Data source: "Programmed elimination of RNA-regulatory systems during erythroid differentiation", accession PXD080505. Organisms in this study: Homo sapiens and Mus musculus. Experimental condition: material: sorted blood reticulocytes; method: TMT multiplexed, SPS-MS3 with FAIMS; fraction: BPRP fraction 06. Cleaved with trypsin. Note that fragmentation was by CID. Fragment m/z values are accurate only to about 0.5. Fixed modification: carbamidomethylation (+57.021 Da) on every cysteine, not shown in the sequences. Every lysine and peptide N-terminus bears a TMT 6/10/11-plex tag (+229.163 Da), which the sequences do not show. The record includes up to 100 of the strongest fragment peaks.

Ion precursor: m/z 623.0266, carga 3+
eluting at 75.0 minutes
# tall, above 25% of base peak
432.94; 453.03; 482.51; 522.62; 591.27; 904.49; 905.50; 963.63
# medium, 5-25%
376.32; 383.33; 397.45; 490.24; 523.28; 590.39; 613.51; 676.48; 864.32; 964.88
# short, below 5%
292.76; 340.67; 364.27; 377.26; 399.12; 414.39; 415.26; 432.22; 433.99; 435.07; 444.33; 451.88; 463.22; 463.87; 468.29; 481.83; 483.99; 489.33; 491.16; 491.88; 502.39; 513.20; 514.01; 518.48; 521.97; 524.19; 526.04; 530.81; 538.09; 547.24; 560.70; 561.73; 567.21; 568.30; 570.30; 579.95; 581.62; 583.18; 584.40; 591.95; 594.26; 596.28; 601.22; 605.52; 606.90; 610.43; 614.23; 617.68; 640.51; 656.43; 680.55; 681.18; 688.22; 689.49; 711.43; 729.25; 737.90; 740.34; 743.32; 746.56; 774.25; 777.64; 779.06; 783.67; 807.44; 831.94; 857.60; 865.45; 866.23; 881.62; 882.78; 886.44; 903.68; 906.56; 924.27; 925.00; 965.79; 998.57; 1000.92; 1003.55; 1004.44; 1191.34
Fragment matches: {"y1": 376.32, "y2": 490.24, "y3": 676.48, "y5": 904.49, "y5++": 453.03, "y7++": 538.09, "b6++": 397.45, "b7": 864.32, "b7++": 432.94, "b8": 963.63, "b8++": 482.51, "b9++": 530.81, "b11++": 689.49, "y2 iso1": 491.16, "b7 iso1": 865.45, "y5 iso1": 905.50}
Possible identities:
  APQGPLAVPMWNK [confident, 99%]
Precursor mass error: -0.6 ppm; Matched intensity: 66%; Backbone bonds with an ion: 7 of 12; Protein's organism: Mus musculus; Measured neutral mass: 1866.058 Da; Residues the ladder does not order: A1-L6